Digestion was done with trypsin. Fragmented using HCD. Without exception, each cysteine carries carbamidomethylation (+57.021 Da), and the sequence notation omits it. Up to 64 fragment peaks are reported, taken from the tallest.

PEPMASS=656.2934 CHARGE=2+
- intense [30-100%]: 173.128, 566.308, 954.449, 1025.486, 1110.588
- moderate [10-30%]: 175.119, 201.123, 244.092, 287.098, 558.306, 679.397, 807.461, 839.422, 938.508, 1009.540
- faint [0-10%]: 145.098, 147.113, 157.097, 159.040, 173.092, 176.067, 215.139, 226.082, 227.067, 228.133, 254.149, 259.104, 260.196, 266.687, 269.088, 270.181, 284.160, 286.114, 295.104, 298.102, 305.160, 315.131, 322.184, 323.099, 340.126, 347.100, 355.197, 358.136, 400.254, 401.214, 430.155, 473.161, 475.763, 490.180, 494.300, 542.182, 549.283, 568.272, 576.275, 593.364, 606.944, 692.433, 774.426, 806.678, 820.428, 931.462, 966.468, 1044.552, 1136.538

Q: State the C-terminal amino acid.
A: Arginine (R)

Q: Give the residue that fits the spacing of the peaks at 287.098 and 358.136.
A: The residue mass of alanine (A) is 71.037, which matches the gap of 71.038.

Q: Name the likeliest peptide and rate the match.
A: (carb)-N(deam)QADCIPFFR
Probability correct: 90%
Runners-up: (carb)-NQ(deam)ADCIPFFR (confidence 5%)
Too few site-determining ions to place the modification firmly.

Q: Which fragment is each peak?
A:
- 175.119: y1 +R
- 322.184: y2 +F
- 566.308: y4 +PF
- 679.397: y5 +I
- 839.422: y6 +C
- 954.449: y7 +D
- 1025.486: y8 +A
- 159.040: b1 +(carb)-N(deam)
- 287.098: b2 +Q
- 358.136: b3 +A
- 473.161: b4 +D
- 305.160: y2-NH3
- 549.283: y4-NH3
- 568.272: y9-H2O(2+)
- 269.088: b2-H2O
- 340.126: b3-H2O
- 259.104: a2
- 315.131: int. QAD
- 347.100: int. ADC

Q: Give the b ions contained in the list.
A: b1, b2, b3 and b4.

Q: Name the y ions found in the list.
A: y1, y2, y4, y5, y6, y7 and y8.

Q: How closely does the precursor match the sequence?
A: Calc. m/z 656.2930, error +0.7 ppm.